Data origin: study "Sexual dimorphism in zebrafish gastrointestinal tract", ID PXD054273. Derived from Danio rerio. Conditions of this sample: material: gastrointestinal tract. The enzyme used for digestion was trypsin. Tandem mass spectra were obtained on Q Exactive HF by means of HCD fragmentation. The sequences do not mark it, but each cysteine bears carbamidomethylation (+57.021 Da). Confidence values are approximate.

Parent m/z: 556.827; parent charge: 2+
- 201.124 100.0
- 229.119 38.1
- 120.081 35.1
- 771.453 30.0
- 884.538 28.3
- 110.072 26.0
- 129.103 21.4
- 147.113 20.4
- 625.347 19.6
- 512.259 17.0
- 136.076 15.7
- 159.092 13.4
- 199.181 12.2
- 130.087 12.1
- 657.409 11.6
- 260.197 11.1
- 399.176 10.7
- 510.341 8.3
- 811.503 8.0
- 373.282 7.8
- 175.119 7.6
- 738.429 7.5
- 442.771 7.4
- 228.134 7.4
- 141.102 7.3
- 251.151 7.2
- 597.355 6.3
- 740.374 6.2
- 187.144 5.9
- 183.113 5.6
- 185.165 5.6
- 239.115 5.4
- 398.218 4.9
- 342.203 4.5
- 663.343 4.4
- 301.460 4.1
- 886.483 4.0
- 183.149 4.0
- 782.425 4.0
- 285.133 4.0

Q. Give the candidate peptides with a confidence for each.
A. DLLNFHILK
Assignment confidence: firm, 99%
Other possibilities: none

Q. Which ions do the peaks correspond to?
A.
| m/z | ion |
|---|---|
| 110.072 | H immonium |
| 120.081 | F immonium |
| 129.103 | y1-H2O |
| 130.087 | y1-NH3 |
| 147.113 | y1 |
| 201.124 | a2 |
| 228.134 | internal LN |
| 229.119 | b2 |
| 251.151 | internal HI |
| 260.197 | y2 |
| 285.133 | internal FH |
| 342.203 | b3 |
| 373.282 | y3 |
| 398.218 | internal FHI |
| 399.176 | internal NFH |
| 442.771 | y7 2+ |
| 510.341 | y4 |
| 512.259 | internal LNFH |
| 657.409 | y5 |
| 740.374 | b6 |
| 771.453 | y6 |
| 884.538 | y7 |

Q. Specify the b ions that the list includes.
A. b2, b3 and b6.